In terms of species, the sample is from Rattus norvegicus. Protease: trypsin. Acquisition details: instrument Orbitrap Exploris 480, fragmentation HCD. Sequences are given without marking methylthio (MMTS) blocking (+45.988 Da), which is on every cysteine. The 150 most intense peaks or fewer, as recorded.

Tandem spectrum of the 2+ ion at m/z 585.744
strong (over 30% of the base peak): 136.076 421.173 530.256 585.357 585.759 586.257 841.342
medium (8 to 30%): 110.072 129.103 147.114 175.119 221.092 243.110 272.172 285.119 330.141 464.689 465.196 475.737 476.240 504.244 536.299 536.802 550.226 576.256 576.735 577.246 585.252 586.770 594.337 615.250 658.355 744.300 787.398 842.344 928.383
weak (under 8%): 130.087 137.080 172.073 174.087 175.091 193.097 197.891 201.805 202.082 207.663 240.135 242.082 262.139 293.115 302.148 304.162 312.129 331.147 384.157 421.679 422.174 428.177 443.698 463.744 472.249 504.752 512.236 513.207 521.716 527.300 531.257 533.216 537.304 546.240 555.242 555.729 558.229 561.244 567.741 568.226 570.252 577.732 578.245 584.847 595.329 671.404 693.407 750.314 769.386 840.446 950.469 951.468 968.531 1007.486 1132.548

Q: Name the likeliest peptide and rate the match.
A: AGNSPEGHCPR (99%)

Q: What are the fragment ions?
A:
841.342 → y7
421.173 → y3
842.344 → y7 isotope
615.250 → y5
576.735 → prec-H2O^2+
464.689 → y8^2+
110.072 → H immonium
550.226 → y10^2+
175.119 → y1
272.172 → y2
330.141 → b4
243.110 → b3
928.383 → y8
744.300 → y6
513.207 → y9-NH3^2+
558.229 → y4
521.716 → y9^2+
750.314 → b8
302.148 → a4
422.174 → y3 isotope
312.129 → b4-H2O
428.177 → int. NSPE
331.147 → b4 isotope
Looks chimeric with: YGYEKPEER/2 at m/z 585.78, with b2 221.092, y2 304.162, b3 384.157, y4 530.256, y5 658.355, y6 787.398, y8 1007.486